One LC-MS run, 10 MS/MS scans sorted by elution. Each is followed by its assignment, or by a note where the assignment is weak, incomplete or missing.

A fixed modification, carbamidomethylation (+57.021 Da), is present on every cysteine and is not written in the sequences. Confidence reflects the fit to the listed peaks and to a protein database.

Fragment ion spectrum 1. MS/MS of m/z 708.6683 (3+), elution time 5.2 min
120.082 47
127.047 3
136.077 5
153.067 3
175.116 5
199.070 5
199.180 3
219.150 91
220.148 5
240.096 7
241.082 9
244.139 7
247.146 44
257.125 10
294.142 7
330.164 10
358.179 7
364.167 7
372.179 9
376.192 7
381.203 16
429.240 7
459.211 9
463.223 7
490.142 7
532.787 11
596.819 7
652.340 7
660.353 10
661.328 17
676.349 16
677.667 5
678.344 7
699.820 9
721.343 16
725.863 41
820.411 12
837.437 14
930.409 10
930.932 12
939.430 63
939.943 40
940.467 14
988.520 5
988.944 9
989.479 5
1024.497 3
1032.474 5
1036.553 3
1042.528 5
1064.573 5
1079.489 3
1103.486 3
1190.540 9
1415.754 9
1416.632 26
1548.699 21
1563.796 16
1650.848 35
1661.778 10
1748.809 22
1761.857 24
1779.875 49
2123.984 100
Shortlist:
- FVESLEEQQVVSGGRHS(+79.97)R, 90%
- FVESLEEQQVVS(+79.97)GGRHSR, 10%
The fragments leave the site open.
Modifications: phosphorylation on S17
Explained intensity: 71%
Bond coverage: 7 of 17
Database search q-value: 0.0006
Observed mass: 2122.983 Da
Annotation for the leading candidate: 120.082 (imm. F), 175.116 (y(1)), 219.150 (a(2)), 240.096 (y(3)(2+)), 244.139 (y(2)-98), 247.146 (b(2)), 257.125 (internal-QQ), 330.164 (internal-ESL), 358.179 (b(3)-18), 372.179 (internal-LEE), 376.192 (b(3)), 381.203 (y(3)-98), 459.211 (y(8)-18(2+)), 463.223 (b(4)), 532.787 (y(10)-98(2+)), 596.819 (y(11)-98(2+)), 661.328 (y(12)-98(2+)), 725.863 (y(13)-98(2+)), 837.437 (y(8)-98), 930.409 (y(16)-18(2+)), 930.932 (y(16)-17(2+)), 939.430 (y(16)(2+)), 988.944 (y(17)(2+)), 1064.573 (y(10)-98), 1548.699 (y(13)), 1563.796 (y(14)-98), 1650.848 (y(15)-98), 1661.778 (y(14)), 1748.809 (y(15)), 1779.875 (y(16)-98), 2123.984 (precursor)

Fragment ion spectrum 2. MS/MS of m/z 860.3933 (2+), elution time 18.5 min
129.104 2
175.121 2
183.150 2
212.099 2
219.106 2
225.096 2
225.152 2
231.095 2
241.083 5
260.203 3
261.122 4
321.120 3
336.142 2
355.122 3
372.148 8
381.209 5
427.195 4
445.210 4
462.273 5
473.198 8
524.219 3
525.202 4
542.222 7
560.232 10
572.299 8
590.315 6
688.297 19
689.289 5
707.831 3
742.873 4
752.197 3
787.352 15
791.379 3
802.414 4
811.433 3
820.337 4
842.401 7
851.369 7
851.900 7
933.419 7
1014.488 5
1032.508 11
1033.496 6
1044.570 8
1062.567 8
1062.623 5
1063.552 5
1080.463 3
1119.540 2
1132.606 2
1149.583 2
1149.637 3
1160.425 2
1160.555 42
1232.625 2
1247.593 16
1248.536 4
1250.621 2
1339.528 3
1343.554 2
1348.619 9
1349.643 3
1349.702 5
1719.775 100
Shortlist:
- GGQETSPYLVSSSS(+79.97)LK, 85%
- GGQETSPYLVSSS(+79.97)SLK, 5%
- GGQETSPYLVSS(+79.97)SSLK, 5%
The fragments leave the site open.
Modifications: phosphorylation on S14
Explained intensity: 67%
Bond coverage: 8 of 15
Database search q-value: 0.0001
Observed mass: 1718.772 Da
Annotation for the leading candidate: 225.096 (b(3)-18), 231.095 (internal-ET), 261.122 (internal-PY), 355.122 (b(4)-17), 372.148 (b(4)), 427.195 (y(3)), 473.198 (b(5)), 542.222 (b(6)-18), 560.232 (b(6)), 590.315 (y(6)-98), 688.297 (y(6)), 787.352 (y(7)), 820.337 (b(8)), 933.419 (b(9)), 1014.488 (b(10)-18), 1032.508 (b(10)), 1062.567 (y(10)-98), 1119.540 (b(11)), 1149.637 (y(11)-98), 1160.555 (y(10)), 1247.593 (y(11)), 1348.619 (y(12)), 1719.775 (precursor)

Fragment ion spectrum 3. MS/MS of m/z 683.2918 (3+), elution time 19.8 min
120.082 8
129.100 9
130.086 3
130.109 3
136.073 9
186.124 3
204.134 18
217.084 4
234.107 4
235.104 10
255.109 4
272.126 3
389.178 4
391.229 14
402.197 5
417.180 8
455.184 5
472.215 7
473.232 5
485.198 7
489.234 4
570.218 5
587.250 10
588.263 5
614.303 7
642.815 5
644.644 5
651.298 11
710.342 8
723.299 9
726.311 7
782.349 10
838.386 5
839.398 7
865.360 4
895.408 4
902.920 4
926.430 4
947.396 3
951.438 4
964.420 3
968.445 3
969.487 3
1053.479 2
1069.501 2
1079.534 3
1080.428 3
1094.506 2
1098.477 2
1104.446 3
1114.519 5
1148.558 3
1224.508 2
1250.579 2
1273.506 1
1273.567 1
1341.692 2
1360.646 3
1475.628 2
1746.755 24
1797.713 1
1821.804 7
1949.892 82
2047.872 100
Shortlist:
- RDAEDRLEELGYDS(+79.97)DGK, 85%
Modifications: phosphorylation on S14
Explained intensity: 45%
Bond coverage: 7 of 16
Observed mass: 2046.854 Da
Annotation: 130.086 (y(1)-17), 136.073 (imm. Y), 186.124 (y(2)-18), 204.134 (y(2)), 255.109 (b(2)-17), 455.184 (b(4)-17), 472.215 (b(4)), 570.218 (b(5)-17), 587.250 (b(5)), 614.303 (b(10)(2+)), 642.815 (b(11)(2+)), 723.299 (y(7)-98), 726.311 (b(6)-17), 839.398 (b(7)-17), 865.360 (b(14)(2+)), 968.445 (b(8)-17), 1114.519 (b(9)), 1746.755 (b(15)-98), 2047.872 (precursor)

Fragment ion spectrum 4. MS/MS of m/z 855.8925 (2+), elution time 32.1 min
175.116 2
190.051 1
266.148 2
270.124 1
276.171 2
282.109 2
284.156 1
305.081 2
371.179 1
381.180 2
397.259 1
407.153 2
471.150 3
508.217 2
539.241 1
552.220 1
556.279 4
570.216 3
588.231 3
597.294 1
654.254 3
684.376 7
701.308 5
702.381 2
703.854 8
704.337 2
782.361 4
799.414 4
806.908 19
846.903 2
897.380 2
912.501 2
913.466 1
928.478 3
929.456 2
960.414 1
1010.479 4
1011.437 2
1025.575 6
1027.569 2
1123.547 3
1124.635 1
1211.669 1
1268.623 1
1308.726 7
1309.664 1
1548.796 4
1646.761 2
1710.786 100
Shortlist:
- (+42.01)-M(+15.99)DPSVLLDKPNS(+79.97)TR, 85%
- (+42.01)-M(+15.99)DPSVLLDKPNST(+79.97)R, 10%
The fragments leave the site open.
Modifications: acetylation on the N-terminus, oxidation on M1 and phosphorylation on S12
Explained intensity: 42%
Bond coverage: 11 of 13
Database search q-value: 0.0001
Observed mass: 1709.770 Da
Annotation for the leading candidate: 175.116 (y(1)), 190.051 (b(1)), 276.171 (y(2)), 305.081 (b(2)), 471.150 (b(4)-18), 556.279 (y(5)-98), 570.216 (b(5)-18), 588.231 (b(5)), 654.254 (y(5)), 684.376 (y(6)-98), 701.308 (b(6)), 703.854 (y(12)(2+)), 782.361 (y(6)), 799.414 (y(7)-98), 806.908 (precursor-98(2+)), 846.903 (precursor-18(2+)), 897.380 (y(7)), 912.501 (y(8)-98), 1010.479 (y(8)), 1025.575 (y(9)-98), 1123.547 (y(9)), 1124.635 (y(10)-98), 1211.669 (y(11)-98), 1268.623 (b(11)), 1308.726 (y(12)-98), 1309.664 (y(11))

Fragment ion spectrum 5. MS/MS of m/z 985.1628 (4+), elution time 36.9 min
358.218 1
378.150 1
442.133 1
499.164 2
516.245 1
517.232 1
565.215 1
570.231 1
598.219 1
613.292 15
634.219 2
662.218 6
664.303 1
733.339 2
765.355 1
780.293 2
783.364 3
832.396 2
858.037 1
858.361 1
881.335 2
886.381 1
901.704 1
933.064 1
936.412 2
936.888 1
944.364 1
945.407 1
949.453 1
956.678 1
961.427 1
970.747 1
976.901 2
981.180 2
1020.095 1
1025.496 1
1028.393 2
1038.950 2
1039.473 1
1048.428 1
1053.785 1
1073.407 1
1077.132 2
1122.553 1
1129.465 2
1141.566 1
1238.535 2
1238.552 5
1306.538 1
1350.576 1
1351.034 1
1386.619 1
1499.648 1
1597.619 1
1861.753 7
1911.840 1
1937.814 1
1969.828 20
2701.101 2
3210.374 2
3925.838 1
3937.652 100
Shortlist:
- (+42.01)-M(+15.99)DHGYPANQGPTPAHNDIHTQDDEPLFTS(+79.97)PPEDR, 90%
Modifications: acetylation on the N-terminus, oxidation on M1 and phosphorylation on S29
Explained intensity: 66%
Bond coverage: 14 of 33
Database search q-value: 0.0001
Observed mass: 3936.622 Da
Annotation: 442.133 (b(3)), 499.164 (b(4)), 516.245 (y(4)), 565.215 (b(10)(2+)), 613.292 (y(5)), 662.218 (b(5)), 780.293 (y(6)), 783.364 (y(7)-98), 881.335 (y(7)), 933.064 (b(25)(3+)), 944.364 (b(8)), 970.747 (b(26)(3+)), 1028.393 (y(8)), 1038.950 (y(17)(2+)), 1238.552 (y(10)), 1350.576 (b(24)(2+)), 1499.648 (y(13)-98), 1597.619 (y(13)), 1861.753 (b(17)), 3937.652 (precursor)

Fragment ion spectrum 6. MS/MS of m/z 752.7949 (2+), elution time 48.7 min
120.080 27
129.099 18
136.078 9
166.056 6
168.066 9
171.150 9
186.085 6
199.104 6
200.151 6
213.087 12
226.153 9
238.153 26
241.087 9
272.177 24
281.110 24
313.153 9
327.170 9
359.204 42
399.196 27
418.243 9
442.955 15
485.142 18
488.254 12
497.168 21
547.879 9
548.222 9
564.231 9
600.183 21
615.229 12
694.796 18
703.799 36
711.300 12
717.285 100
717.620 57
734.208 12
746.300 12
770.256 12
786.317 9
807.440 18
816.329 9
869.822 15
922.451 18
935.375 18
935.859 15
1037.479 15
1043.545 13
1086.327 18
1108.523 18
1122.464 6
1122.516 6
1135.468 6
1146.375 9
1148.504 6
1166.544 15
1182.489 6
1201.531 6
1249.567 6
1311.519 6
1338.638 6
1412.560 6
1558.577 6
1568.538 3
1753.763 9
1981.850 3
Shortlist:
- (+42.01)-S(+79.97)EEDDSTLFSPR, 90%
Modifications: acetylation on the N-terminus and phosphorylation on S1
Explained intensity: 25%
Bond coverage: 5 of 11
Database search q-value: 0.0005
Observed mass: 1503.575 Da
Annotation: 120.080 (imm. F), 359.204 (y(3)), 485.142 (b(4)-98), 488.254 (y(4)-18), 600.183 (b(5)-98), 703.799 (precursor-98(2+)), 807.440 (y(7)), 922.451 (y(8)), 1037.479 (y(9)), 1146.375 (b(9)), 1148.504 (y(10)-18), 1166.544 (y(10))

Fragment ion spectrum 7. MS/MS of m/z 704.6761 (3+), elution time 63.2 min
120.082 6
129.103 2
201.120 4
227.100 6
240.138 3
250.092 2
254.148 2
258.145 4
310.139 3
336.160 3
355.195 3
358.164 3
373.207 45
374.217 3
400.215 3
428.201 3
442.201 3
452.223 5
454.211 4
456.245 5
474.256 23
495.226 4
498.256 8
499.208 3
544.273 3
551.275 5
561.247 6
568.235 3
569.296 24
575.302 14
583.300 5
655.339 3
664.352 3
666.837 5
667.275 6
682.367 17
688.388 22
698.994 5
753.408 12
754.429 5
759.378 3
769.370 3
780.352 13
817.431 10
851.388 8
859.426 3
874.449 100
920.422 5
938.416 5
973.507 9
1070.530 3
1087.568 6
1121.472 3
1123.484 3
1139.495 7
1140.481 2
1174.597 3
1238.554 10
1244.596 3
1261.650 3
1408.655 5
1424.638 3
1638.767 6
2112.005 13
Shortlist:
- VESS(+79.97)LALASSNVGEITTPEK, 55%
- VES(+79.97)SLALASSNVGEITTPEK, 40%
The fragments leave the site open.
Observed mass: 2111.006 Da
Annotation for the leading candidate: 129.103 (y(1)-18), 201.120 (a(2)), 258.145 (y(2)-18), 355.195 (y(3)-18), 373.207 (y(3)), 400.215 (y(7)-18(2+)), 456.245 (y(4)-18), 474.256 (y(4)), 498.256 (b(5)-98), 569.296 (b(6)-98), 575.302 (y(5)), 666.837 (y(13)(2+)), 667.275 (b(6)), 682.367 (b(7)-98), 688.388 (y(6)), 698.994 (precursor-17(3+)), 753.408 (b(8)-98), 780.352 (b(7)), 817.431 (y(7)), 851.388 (b(8)), 874.449 (y(8)), 920.422 (b(9)-18), 938.416 (b(9)), 973.507 (y(9)), 1070.530 (y(10)-17), 1087.568 (y(10)), 1121.472 (b(11)-18), 1139.495 (b(11)), 1174.597 (y(11)), 1238.554 (b(12)), 1244.596 (y(12)-17), 1261.650 (y(12)), 1424.638 (b(14)), 1638.767 (b(16)), 2112.005 (precursor)

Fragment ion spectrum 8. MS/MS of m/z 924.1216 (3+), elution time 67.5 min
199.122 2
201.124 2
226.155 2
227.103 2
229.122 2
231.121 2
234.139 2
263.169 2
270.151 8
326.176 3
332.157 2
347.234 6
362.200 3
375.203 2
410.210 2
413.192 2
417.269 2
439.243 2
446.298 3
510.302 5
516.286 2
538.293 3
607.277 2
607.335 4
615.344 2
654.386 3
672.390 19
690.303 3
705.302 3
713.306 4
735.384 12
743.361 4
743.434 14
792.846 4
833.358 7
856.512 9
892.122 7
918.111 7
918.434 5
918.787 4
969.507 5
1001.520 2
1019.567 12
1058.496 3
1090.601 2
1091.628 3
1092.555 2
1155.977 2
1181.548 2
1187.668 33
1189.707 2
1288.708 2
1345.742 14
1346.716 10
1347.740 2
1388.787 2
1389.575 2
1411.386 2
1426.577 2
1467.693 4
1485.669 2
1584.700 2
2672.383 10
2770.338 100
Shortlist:
- SSLLHS(+79.97)QPKS(+79.97)TVGTPAYIAPEVLSK, 35%
- S(+79.97)SLLHSQPKS(+79.97)TVGTPAYIAPEVLSK, 30%
- SS(+79.97)LLHSQPKS(+79.97)TVGTPAYIAPEVLSK, 15%
- SSLLHS(+79.97)QPKST(+79.97)VGTPAYIAPEVLSK, 10%
The fragments leave the site open.
Observed mass: 2769.343 Da
Annotation for the leading candidate: 201.124 (internal-SL), 226.155 (internal-PK), 227.103 (internal-PE), 347.234 (y(3)), 446.298 (y(4)), 510.302 (y(9)(2+)), 516.286 (internal-PAYIA), 538.293 (b(5)), 654.386 (y(6)-18), 672.390 (y(6)), 705.302 (b(6)), 713.306 (b(12)(2+)), 735.384 (b(7)-98), 743.361 (b(14)-98(2+)), 743.434 (y(7)), 833.358 (b(7)), 856.512 (y(8)), 918.111 (precursor-18(3+)), 918.434 (precursor-17(3+)), 969.507 (y(18)(2+)), 1019.567 (y(9)), 1058.496 (b(9)), 1090.601 (y(10)), 1187.668 (y(11)), 1288.708 (y(12)), 1345.742 (y(13)), 2770.338 (precursor)

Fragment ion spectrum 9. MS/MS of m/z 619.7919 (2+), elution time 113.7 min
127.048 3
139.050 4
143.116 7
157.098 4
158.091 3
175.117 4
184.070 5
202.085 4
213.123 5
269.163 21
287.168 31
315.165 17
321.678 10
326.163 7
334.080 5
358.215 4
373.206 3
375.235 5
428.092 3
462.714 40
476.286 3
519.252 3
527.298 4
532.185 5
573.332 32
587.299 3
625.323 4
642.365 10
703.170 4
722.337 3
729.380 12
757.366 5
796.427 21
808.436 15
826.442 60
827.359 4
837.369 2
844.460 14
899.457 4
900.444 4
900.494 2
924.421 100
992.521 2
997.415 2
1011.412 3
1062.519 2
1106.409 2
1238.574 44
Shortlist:
- GSGIPSS(+79.97)PTSIR, 95%
Modifications: phosphorylation on S7
Explained intensity: 72%
Bond coverage: 7 of 11
Observed mass: 1237.569 Da
Annotation: 158.091 (y(1)-17), 175.117 (y(1)), 184.070 (b(3)-18), 202.085 (b(3)), 287.168 (a(4)), 315.165 (b(4)), 321.678 (y(6)-98(2+)), 358.215 (y(3)-17), 375.235 (y(3)), 462.714 (y(8)(2+)), 476.286 (y(4)), 519.252 (y(9)(2+)), 573.332 (y(5)), 642.365 (y(6)-98), 722.337 (y(6)-18), 729.380 (y(7)-98), 826.442 (y(8)-98), 827.359 (y(7)), 924.421 (y(8)), 1238.574 (precursor)

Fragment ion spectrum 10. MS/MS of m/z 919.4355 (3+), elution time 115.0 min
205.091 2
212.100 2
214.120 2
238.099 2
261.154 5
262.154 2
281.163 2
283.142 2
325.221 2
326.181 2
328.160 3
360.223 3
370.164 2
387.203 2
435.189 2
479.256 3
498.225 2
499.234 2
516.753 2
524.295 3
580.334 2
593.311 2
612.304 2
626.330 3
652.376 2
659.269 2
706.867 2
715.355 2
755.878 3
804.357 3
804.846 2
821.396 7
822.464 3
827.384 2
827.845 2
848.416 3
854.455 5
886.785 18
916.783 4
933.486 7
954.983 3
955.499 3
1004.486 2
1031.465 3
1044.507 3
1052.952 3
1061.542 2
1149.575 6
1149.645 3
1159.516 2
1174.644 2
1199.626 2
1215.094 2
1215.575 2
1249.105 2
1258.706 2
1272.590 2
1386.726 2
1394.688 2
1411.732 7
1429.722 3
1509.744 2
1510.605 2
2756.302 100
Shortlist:
- GGVNPVKPGTNQPGT(+79.97)LQGGGT(+79.97)RYVGGK, 65%
- GGVNPVKPGT(+79.97)NQPGTLQGGGT(+79.97)RYVGGK, 25%
The fragments leave the site open.
Observed mass: 2755.285 Da
Annotation for the leading candidate: 214.120 (b(3)), 261.154 (y(3)), 325.221 (internal-PVK), 328.160 (b(4)), 360.223 (y(4)), 498.225 (internal-PGTNQ), 652.376 (b(7)), 804.357 (y(15)(2+)), 886.785 (precursor-98(3+)), 933.486 (y(10)-98), 1031.465 (y(10)), 1052.952 (y(20)(2+)), 1061.542 (y(11)-98), 1159.516 (y(11)), 1174.644 (y(12)-98), 1215.094 (y(23)(2+)), 1272.590 (y(12)), 1386.726 (b(15)-98), 1509.744 (y(15)-98)

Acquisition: Experimental condition: organism: Physcomitrella patens. The peptides result from digestion with trypsin. The instrument in this experiment was TripleTOF 5600.